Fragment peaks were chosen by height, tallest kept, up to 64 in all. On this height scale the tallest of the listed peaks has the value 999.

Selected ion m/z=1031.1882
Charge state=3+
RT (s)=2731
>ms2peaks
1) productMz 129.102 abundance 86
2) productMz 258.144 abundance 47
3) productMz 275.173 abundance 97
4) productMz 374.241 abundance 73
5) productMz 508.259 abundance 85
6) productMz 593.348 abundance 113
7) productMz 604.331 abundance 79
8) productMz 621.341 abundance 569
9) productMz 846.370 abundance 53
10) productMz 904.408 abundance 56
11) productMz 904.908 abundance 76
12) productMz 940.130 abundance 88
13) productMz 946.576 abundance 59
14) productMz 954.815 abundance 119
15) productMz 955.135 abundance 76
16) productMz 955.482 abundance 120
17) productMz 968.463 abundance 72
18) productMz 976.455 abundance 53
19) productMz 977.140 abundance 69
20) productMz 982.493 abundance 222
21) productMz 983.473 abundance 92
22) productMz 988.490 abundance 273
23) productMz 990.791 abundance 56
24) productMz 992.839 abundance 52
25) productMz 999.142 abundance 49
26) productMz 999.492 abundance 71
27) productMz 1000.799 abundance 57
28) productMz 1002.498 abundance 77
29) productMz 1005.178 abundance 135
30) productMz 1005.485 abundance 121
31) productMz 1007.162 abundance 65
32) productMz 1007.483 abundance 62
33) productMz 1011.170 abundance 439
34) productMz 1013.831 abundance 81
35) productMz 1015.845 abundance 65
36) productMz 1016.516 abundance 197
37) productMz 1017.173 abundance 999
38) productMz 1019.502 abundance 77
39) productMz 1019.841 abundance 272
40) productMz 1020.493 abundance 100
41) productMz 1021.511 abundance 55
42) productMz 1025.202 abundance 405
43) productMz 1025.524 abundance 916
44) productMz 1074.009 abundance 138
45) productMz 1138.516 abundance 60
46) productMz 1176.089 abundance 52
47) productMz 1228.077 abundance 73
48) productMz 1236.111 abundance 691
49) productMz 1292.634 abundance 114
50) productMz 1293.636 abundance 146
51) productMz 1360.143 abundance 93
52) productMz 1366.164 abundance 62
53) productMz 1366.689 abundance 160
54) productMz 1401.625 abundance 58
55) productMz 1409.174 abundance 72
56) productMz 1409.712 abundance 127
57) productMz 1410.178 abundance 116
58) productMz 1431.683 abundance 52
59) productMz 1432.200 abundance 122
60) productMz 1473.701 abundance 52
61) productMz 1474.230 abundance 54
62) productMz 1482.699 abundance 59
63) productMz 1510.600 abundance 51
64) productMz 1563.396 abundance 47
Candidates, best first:
1. KTMFLPVKPLESNSALNSQNEHTEVQK with a sodium ion in place of a proton (+21.982 Da) (unlocalised) | 0.40
2. something unlisted | 0.60
Measured neutral mass: 3090.543 Da
Peaks accounted for:
mz,ion
275.173,y2
374.241,y3
604.331,y5
904.408,y16^2
1074.009,y19^2
1236.111,y22^2
1292.634,y23^2
1366.164,y24^2
1431.683,y25^2
988.490,y26^3
508.259,b4
621.341,b5
1176.089,b21^2
1409.174,b25^2
129.102,y1-H2O
258.144,y2-NH3
1473.701,y26-NH3^2
593.348,a5
1025.202,p-H2O^3
1025.524,p-NH3^3
904.908,y16^2 13C

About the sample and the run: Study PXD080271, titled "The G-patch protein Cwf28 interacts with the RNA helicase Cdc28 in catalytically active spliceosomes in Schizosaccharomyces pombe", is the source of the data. The sample analysed here came from Schizosaccharomyces pombe. Sample conditions: strain: h- cwf28-TAP::KanMX4; genotype: Cwf28 C-terminally TAP-tagged; material: tandem affinity purification eluate from cells; treatment: bait: Cwf28-TAP; medium: YE + 5S, 32 °C; extract: tandem affinity purification, tryptic digest. The protease here was trypsin. The instrument in this experiment was LTQ Orbitrap Elite; ions were fragmented by HCD.